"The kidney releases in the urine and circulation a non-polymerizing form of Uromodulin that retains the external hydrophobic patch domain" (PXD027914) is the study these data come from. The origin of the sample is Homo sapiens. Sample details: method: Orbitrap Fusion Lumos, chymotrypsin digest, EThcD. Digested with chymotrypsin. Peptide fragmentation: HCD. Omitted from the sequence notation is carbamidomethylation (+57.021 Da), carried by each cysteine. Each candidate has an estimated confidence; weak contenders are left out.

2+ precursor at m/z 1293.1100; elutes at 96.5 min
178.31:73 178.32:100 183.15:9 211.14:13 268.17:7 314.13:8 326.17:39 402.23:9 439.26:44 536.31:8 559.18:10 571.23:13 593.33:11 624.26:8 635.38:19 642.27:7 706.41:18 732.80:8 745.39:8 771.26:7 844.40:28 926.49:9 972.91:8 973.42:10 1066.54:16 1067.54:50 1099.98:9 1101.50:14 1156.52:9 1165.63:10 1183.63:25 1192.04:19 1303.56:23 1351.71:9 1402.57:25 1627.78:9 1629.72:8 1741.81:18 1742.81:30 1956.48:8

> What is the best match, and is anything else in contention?
IPLDPVAGYKEPACDDPDTEQAAL
Probability: 0.98

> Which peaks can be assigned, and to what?
439.26 (b4); 326.17 (internal-PLD); 1742.81 (b16 iso1); 844.40 (y8); 1402.57 (y13); 1183.63 (b11); 635.38 (b6); 1192.04 (b22^2); 706.41 (b7); 1741.81 (b16); 211.14 (b2); 571.23 (internal-PDTEQ); 593.33 (internal-PLDPVA); 1165.63 (b11-H2O); 559.18 (internal-PACDD); 402.23 (y4); 183.15 (a2); 1156.52 (b21^2); 926.49 (b9); 1351.71 (b13); 536.31 (b5); 314.13 (internal-PDT); 268.17 (internal-PVA); 642.27 (internal-PDTEQA)

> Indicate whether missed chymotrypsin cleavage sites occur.
The sequence shows 2: after L3 and Y9.

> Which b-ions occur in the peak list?
b2, b4, b5, b6, b7, b9, b11, b13, b16, b21 and b22.